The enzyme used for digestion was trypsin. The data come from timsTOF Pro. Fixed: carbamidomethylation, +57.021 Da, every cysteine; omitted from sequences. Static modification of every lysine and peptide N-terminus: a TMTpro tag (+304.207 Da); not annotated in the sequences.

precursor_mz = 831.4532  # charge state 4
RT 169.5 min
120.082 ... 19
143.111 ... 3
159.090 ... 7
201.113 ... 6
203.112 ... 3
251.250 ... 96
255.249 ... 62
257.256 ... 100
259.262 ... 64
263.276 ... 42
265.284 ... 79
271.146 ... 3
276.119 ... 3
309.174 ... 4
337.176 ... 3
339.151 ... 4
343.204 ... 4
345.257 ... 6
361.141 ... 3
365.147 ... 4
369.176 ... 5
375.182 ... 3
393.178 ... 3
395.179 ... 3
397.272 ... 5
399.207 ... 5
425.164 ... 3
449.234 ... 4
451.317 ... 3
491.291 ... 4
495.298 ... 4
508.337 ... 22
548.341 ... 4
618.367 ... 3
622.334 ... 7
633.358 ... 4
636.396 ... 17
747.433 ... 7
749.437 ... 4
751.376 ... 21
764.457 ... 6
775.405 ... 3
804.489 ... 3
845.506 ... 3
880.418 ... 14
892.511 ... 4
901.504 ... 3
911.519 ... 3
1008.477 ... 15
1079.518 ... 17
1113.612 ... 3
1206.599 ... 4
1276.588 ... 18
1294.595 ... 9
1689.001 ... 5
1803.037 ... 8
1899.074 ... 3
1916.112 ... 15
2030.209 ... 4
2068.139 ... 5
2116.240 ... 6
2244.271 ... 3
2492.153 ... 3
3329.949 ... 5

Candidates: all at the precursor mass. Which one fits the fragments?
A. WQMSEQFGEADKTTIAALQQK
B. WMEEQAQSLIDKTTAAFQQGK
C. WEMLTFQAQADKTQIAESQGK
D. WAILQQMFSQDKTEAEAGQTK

Choice B, WMEEQAQSLIDKTTAAFQQGK.

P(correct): 0.99
Assigned peaks:
120.082	imm F
159.090	imm W
451.317	y1
491.291	b1
508.337	y2
622.334	b2
636.396	y3
747.433	y4-NH3
751.376	b3
764.457	y4
880.418	b4
911.519	y5
1008.477	b5
1079.518	b6
1276.588	b8-H2O
1294.595	b8
1803.037	y11
1899.074	y12-NH3
1916.112	y12
2068.139	b12
2116.240	y14
2244.271	y15